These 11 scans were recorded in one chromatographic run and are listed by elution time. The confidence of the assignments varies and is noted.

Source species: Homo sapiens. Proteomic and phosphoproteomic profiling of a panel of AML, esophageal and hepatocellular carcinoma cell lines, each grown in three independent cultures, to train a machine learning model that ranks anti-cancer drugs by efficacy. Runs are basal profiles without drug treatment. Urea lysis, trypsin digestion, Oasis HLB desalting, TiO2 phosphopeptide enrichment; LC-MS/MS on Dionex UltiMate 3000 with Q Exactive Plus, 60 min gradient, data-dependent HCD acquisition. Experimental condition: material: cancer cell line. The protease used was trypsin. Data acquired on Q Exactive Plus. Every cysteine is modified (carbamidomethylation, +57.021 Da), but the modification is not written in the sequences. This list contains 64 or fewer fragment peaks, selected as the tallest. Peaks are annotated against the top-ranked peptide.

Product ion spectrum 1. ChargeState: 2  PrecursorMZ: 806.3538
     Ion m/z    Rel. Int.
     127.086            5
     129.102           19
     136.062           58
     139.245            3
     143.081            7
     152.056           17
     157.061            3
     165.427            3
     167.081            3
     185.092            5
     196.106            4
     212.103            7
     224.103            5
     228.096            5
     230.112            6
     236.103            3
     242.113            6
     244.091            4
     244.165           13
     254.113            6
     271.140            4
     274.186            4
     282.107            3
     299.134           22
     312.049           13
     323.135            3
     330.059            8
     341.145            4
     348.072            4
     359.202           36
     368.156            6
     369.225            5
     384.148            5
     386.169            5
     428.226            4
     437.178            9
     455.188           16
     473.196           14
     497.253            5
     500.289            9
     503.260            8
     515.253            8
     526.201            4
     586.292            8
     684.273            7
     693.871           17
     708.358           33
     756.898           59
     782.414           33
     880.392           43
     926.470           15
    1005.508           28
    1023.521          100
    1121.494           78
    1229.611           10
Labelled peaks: b2 = 143.081, int(SP-H2O) = 167.081, int(SP) = 185.092, b3-H2O = 212.103, int(SPG-H2O) = 224.103, b3 = 230.112, int(SPG) = 242.113, b4-H2O = 299.134, y3 = 359.202, b5-H2O = 386.169, y4-H3PO4 = 428.226, b6-H2O = 473.196, y5-H3PO4 = 515.253, y4 = 526.201, y6-H3PO4 = 586.292, y6 = 684.273, y8-H3PO4 = 782.414, y8 = 880.392, y10-H3PO4 = 926.470, y11-H3PO4 = 1023.521, y11 = 1121.494
Sequence: AASSSSPGSPVASS(+79.97)PSR [98%]

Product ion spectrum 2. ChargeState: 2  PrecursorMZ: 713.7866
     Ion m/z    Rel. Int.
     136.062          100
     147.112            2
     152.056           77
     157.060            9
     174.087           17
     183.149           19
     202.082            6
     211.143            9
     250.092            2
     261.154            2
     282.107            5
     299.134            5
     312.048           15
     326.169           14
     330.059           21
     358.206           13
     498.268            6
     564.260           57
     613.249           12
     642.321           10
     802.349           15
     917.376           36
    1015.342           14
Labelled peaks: y1 = 147.112, a2 = 174.087, int(PL-CO) = 183.149, b2 = 202.082, int(PL) = 211.143, y2 = 261.154, b3-NH3 = 282.107, b3 = 299.134, int(PLD) = 326.169, y3 = 358.206, y5-H3PO4 = 498.268, y11-H3PO4²⁺ = 564.260, y11²⁺ = 613.249, y7-H3PO4 = 642.321, y8-H3PO4 = 802.349, y9-H3PO4 = 917.376, y9 = 1015.342
Sequence: NSPLDCGSAS(+79.97)PNK [90%]; or NSPLDCGS(+79.97)ASPNK [5%]
These differ only in where the modification sits.

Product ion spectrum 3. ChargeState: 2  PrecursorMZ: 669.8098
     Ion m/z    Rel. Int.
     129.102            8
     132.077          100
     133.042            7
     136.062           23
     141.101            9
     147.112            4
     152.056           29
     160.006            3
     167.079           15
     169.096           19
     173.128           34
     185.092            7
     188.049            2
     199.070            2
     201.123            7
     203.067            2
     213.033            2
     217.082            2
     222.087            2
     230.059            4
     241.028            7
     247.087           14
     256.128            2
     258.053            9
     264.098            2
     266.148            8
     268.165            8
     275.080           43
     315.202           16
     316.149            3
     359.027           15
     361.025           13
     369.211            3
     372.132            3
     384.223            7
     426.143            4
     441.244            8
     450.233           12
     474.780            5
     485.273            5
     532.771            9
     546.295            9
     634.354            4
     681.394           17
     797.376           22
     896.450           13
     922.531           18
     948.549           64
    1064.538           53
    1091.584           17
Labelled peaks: y1-H2O = 129.102, immonium C(cam) = 133.042, y1 = 147.112, y2-NH3 = 201.123, a2 = 247.087, b2-NH3 = 258.053, int(PAV) = 268.165, b2 = 275.080, y3 = 315.202, int(PAVT) = 369.211, b3 = 372.132, y4-H3PO4 = 384.223, b4-NH3 = 426.143, y5-H3PO4 = 485.273, y10²⁺ = 532.771, y7 = 797.376, y8 = 896.450, y10 = 1064.538
Sequence: NCPAVTLTS(+79.97)PAK [95%]

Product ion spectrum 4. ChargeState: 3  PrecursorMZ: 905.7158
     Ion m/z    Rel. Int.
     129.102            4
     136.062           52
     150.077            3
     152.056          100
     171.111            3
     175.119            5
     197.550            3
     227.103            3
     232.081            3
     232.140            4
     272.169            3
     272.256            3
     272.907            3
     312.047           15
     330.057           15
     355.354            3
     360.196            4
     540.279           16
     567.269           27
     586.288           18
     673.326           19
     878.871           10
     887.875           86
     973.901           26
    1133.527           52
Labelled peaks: int(GL) = 171.111, y1 = 175.119, int(PE) = 227.103, y2 = 232.140, y3 = 360.196, b7-H2O = 540.279, y10²⁺ = 567.269, y5 = 586.288, y6 = 673.326, y16-H3PO4²⁺ = 887.875, y18-H3PO4²⁺ = 973.901, y10 = 1133.527
Sequence: ATGSAGLLGDPECEGS(+79.97)PPEHSPEQGR [90%]

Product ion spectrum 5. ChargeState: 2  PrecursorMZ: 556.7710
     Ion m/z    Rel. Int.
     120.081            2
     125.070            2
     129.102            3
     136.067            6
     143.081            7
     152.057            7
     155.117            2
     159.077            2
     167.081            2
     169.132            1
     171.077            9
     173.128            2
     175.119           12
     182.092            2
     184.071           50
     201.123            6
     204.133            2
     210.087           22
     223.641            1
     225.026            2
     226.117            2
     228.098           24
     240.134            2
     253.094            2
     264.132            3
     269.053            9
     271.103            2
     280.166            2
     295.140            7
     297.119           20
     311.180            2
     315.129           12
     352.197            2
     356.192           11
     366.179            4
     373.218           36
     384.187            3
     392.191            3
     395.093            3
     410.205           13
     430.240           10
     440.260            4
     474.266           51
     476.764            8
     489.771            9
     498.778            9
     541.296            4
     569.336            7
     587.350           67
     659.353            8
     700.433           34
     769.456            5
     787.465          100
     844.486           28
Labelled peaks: int(TG) = 159.077, b2-H3PO4 = 171.077, int(SL-CO) = 173.128, y1 = 175.119, int(SL) = 201.123, b3-H3PO4 = 228.098, b2 = 269.053, b4-H3PO4 = 315.129, y3-NH3 = 356.192, y3 = 373.218, b4-H2O = 395.093, y4 = 474.266, b6-H3PO4 = 541.296, y5-H2O = 569.336, y5 = 587.350, y6 = 700.433, y7-H2O = 769.456, y7 = 787.465, y8 = 844.486
Sequence: S(+79.97)TGSLLTPTR [60%]; or ST(+79.97)GSLLTPTR [35%]
These differ only in where the modification sits.

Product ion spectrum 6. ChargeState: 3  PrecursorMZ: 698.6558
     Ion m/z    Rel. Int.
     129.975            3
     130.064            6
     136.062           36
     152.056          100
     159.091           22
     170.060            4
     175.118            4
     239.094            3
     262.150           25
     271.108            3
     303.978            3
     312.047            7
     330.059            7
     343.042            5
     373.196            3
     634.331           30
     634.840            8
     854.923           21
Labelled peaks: immonium W = 159.091, y1 = 175.118, y2 = 262.150, y7²⁺ = 373.196, y12²⁺ = 634.331, y17-H3PO4²⁺ = 854.923
Sequence: WTDGSLS(+79.97)PPAKEPLASDSR [75%]; or WTDGS(+79.97)LSPPAKEPLASDSR [10%]
These differ only in where the modification sits.

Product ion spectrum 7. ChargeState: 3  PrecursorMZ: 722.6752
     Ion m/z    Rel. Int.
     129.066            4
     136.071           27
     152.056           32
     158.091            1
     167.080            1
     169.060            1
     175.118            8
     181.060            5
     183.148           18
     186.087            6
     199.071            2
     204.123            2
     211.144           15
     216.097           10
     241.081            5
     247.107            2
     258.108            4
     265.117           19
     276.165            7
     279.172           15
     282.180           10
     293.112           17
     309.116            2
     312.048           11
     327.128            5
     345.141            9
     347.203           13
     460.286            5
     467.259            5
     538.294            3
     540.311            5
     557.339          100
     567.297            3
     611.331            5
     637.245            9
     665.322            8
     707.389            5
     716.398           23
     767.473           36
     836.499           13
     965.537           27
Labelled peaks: int(AG) = 129.066, y1-NH3 = 158.091, y1 = 175.118, int(PL-CO) = 183.148, int(GQ) = 186.087, int(PL) = 211.144, int(SQ) = 216.097, int(QE) = 258.108, a2 = 265.117, y2 = 276.165, y5²⁺ = 279.172, int(PLA) = 282.180, b2 = 293.112, int(ESQ-H2O) = 327.128, int(ESQ) = 345.141, y3 = 347.203, y4 = 460.286, int(PLAGQ) = 467.259, y5-NH3 = 540.311, y5 = 557.339, y12-H3PO4²⁺ = 611.331, b5 = 637.245, y14-H3PO4²⁺ = 716.398, y7 = 767.473, y8-H3PO4 = 836.499, y9-H3PO4 = 965.537
Sequence: YESQEPLAGQES(+79.97)PLPLATR [99%]

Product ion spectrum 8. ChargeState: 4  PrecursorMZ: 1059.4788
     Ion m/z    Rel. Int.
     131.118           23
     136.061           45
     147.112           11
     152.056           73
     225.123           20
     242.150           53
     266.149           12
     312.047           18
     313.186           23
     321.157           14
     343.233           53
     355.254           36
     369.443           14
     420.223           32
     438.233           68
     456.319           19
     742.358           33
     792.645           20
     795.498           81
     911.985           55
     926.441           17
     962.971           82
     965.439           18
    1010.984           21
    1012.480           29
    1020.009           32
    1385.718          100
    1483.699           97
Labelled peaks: y1 = 147.112, b2-NH3 = 225.123, b2 = 242.150, b3 = 313.186, y3 = 343.233, y4 = 456.319, y7 = 795.498, y17-H3PO4²⁺ = 962.971
Sequence: LQAYLEEHAEEEANEEDVLGDETEEEET(+79.97)KPIELPVK [30%]; or LQAYLEEHAEEEANEEDVLGDET(+79.97)EEEETKPIELPVK [30%]; or none of these [40%]
These differ only in where the modification sits.

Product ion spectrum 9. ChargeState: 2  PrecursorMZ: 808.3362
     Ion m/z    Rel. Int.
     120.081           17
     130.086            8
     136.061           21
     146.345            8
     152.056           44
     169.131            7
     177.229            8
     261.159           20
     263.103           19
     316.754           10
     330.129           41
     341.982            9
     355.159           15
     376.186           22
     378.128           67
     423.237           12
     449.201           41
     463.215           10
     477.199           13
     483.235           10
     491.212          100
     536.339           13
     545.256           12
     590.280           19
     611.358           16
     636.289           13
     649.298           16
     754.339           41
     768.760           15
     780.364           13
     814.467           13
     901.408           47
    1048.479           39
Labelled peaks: immonium F = 120.081, y3 = 423.237, y5-H2O = 649.298, y6 = 754.339, y7 = 901.408, y8 = 1048.479
Sequence: TTTS(+79.97)PFFSEDTFR [45%]; or TT(+79.97)TSPFFSEDTFR [15%]; or TTT(+79.97)SPFFSEDTFR [15%]; or T(+79.97)TTSPFFSEDTFR [15%]
These differ only in where the modification sits.

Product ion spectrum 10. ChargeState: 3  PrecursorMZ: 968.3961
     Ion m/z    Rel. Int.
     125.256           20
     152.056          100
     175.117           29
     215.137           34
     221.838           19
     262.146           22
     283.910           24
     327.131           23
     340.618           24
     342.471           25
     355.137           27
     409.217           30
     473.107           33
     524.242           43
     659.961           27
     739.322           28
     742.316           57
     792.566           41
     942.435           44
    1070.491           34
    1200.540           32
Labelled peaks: y1 = 175.117, y2 = 262.146, b3-H2O = 327.131, y3 = 409.217, y4 = 524.242, y6 = 742.316, y8 = 942.435, y9 = 1070.491
Sequence: SEQSSMSIEFGQES(+79.97)PEQSLAM(+15.99)DFSR [50%]; or S(+79.97)EQSSMSIEFGQESPEQSLAM(+15.99)DFSR [15%]; or SEQS(+79.97)SMSIEFGQESPEQSLAM(+15.99)DFSR [10%]; or SEQSSMS(+79.97)IEFGQESPEQSLAM(+15.99)DFSR [10%]; or none of these [15%]
These differ only in where the modification sits.

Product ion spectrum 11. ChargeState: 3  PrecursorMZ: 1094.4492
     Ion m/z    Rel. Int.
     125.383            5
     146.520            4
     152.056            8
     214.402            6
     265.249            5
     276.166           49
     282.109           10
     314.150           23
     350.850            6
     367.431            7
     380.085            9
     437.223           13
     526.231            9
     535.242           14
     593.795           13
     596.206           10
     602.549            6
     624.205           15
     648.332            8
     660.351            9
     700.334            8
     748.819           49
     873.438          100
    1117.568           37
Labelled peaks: y2 = 276.166, int(PDS(+79.97)) = 380.085, y9²⁺ = 437.223, y5 = 535.242, y12-H3PO4²⁺ = 593.795, int(PDS(+79.97)PF) = 624.205, y6 = 648.332, y14²⁺ = 748.819, y9 = 873.438, y11 = 1117.568
Sequence: TCNS(+79.97)PQNSTDSVSDIVPDS(+79.97)PFPGALGSDTR [35%]; or T(+79.97)CNSPQNSTDSVSDIVPDS(+79.97)PFPGALGSDTR [5%]; or none of these [60%]
These differ only in where the modification sits.